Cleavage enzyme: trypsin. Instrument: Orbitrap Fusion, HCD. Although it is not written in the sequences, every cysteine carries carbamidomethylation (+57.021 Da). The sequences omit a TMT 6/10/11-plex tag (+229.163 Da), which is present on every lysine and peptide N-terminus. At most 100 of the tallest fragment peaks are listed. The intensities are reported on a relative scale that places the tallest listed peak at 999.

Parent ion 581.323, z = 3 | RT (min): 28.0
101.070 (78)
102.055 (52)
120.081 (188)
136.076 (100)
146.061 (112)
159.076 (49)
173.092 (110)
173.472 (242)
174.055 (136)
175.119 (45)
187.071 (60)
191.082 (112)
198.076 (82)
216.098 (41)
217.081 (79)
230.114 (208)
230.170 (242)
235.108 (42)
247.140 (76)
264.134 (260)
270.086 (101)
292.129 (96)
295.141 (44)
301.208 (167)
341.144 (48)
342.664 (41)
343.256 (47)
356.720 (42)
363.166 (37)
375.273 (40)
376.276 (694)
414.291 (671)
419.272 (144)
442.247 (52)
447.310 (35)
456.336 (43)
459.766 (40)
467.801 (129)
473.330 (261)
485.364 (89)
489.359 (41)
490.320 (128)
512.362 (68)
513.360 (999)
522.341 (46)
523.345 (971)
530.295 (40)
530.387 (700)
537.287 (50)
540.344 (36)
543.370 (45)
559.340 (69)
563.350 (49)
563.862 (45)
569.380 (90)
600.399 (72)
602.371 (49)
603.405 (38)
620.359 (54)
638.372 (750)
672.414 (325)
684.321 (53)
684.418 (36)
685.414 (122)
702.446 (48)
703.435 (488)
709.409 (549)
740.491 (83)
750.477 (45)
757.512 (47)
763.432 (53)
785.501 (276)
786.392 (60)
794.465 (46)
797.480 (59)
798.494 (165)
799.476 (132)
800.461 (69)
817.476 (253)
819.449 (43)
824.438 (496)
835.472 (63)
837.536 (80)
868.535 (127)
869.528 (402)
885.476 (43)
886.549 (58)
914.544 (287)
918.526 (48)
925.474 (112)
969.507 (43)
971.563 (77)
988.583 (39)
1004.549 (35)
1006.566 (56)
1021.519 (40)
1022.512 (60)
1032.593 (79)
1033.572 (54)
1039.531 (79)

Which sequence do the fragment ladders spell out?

Precursor record: m/z 581.323 | charge 3+ | neutral mass 1740.947 Da.

y fragments, read from the C-terminus, starting with one water and one proton (19.018):
y1 376.276: +357.258 = K(+229.16)
y2 523.345: +147.069 = F
y3 638.372: +115.027 = D
y4 709.409: +71.037 = A
y5 824.438: +115.029 = D
y7 1039.531: +215.093 = a gap, perhaps N + T, or Q + S
Difference between MH+ and the last y ion: 702.42 = a gap, left open

b ladder (N-terminus first), start = proton (1.007):
b1 301.208: +300.201 = A with the terminal +229.16
b2 414.291: +113.083 = L/I
b3 513.360: +99.069 = V
b4 703.435: +190.075 = W(+3.99)
b5 817.476: +114.041 = N
b6 918.526: +101.050 = T

Matched to ALVW(+3.99)NTDADFK, 1740.945 Da calc. These steps cannot tell L from I.

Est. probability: 90%
Labelled peaks: y1 376.28, y2 523.35, y3 638.37, y4 709.41, y5 824.44, y7 1039.53, b1 301.21, b2 414.29, b3 513.36, b4 703.44, b5 817.48, b6 918.53, y3-H2O 620.36, y7-H2O 1021.52, a3 485.36, internal DA-CO 159.08, internal DA 187.07, internal NT 216.10, internal TD 217.08, Imm-F 120.08, whole tag 230.17